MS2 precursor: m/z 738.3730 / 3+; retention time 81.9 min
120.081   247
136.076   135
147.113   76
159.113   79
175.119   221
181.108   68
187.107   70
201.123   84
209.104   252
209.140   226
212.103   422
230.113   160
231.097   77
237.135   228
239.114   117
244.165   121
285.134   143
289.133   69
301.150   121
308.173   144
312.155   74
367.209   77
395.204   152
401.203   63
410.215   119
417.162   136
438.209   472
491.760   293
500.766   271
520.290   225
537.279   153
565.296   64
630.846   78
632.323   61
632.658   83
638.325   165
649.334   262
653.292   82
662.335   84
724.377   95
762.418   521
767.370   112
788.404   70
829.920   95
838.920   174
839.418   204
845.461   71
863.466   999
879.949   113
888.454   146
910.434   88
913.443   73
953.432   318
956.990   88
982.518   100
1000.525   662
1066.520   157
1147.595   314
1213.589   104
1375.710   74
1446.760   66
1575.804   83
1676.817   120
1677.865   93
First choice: (carb)-SVAHVTEADLFHTIETLMR, probability 0.99
Precursor mass error: +1.1 ppm | Intensity explained: 84% | Precursor neutral mass: 2212.097 Da
Labelled peaks:
175.12,y1 +R
520.29,y4 +TLM
649.33,y5 +E
762.42,y6 +I
863.47,y7 +T
1000.53,y8 +H
500.77,y8++
1147.60,y9 +F
630.85,y10++ +L
1375.71,y11 +D
788.40,y13++ +EA
838.92,y14++ +T
888.45,y15++ +V
956.99,y16++ +H
230.11,b2 +(carb)-SV
301.15,b3 +A
438.21,b4 +H
537.28,b5 +V
638.33,b6 +T
767.37,b7 +E
953.43,b9 +AD
1066.52,b10 +L
1213.59,b11 +F
289.13,y2-NH3
845.46,y7-H2O
982.52,y8-H2O
491.76,y8-H2O++
565.30,y9-H2O++
829.92,y14-H2O++
879.95,y15-NH3++
212.10,b2-H2O
410.22,a4
181.11,int. AH-CO
201.12,int. VT
209.10,int. AH
209.14,int. HV-CO
231.10,int. TE
237.14,int. HV
239.11,int. HT
285.13,int. FH
308.17,int. VAH
401.20,int. VTEA
417.16,int. TEAD
120.08,imm. F
839.42,y14++ isotope

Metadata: Origin (species): Homo sapiens. The sample: clinical group: histologically normal; time: adult; material: monocytes; extract: basic reversed-phase peptide fractionation; method: basic reversed-phase fractionation, LTQ Orbitrap Elite; fraction: 02. Digested with trypsin. Acquired with HCD fragmentation.